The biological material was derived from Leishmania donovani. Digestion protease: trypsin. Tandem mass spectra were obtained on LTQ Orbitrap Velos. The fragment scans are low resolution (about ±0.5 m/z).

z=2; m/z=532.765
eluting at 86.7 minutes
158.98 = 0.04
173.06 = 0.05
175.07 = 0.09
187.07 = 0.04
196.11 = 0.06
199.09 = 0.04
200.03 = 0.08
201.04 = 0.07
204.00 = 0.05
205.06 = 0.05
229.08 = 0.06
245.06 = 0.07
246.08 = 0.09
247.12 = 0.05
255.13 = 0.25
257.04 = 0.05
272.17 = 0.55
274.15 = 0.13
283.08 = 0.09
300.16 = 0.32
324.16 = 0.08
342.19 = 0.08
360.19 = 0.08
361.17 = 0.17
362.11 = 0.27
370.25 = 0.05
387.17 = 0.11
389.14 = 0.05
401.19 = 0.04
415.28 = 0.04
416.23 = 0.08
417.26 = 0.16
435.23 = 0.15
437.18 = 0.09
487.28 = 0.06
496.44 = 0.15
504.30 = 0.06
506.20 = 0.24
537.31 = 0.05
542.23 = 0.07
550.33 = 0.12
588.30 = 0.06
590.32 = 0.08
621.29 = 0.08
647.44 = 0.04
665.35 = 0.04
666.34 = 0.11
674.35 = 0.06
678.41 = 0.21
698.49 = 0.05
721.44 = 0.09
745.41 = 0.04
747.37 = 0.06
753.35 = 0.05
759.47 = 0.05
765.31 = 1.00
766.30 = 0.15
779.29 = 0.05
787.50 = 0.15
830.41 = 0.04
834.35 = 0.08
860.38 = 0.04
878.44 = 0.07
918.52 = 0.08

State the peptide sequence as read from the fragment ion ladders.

With a charge of 2+, the precursor at m/z 532.765 amounts to 1063.515 Da as a neutral molecule.

y-ion ladder, read starting at the C-terminus, from H2O plus a proton (19.018):
y1 175.07: +156.05 = R
y3 435.23: +260.16 = a gap that could be E + M, or F + L/I, or L/I + M(+15.99), or P + Y
y4 506.20: +70.97 = A
y5 621.29: +115.09 = D
y6 678.41: +57.12 = G
y7 765.31: +86.90 = S
y8 878.44: +113.13 = L/I
MH+ - last y ion: 186.08 = W

b series, read from the N-terminus, beginning at a proton (1.007):
b2 300.16: +299.15 = a gap that could be L/I + W
b3 387.17: +87.01 = S

Result: WLSGDA[260.16 Da]R, incomplete where a mass is shown. I and L are not distinguished.

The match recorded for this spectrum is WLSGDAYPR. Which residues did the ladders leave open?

The gap of 260.16 is YP, calculated 260.116.
Its calculated mass is 1063.509 Da, and the precursor gives 1063.515.

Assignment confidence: 0.99
What each peak is: 765.31: y7, 272.17: y2 or a2, 300.16: b2, 255.13: y2-NH3, 506.20: y4, 678.41: y6, 417.26: y3-H2O, 766.30: y7 iso1, 435.23: y3, 387.17: b3, 175.07: y1, 283.08: b2-NH3, 621.29: y5, 416.23: a4, 878.44: y8, 747.37: y7-H2O, 860.38: y8-H2O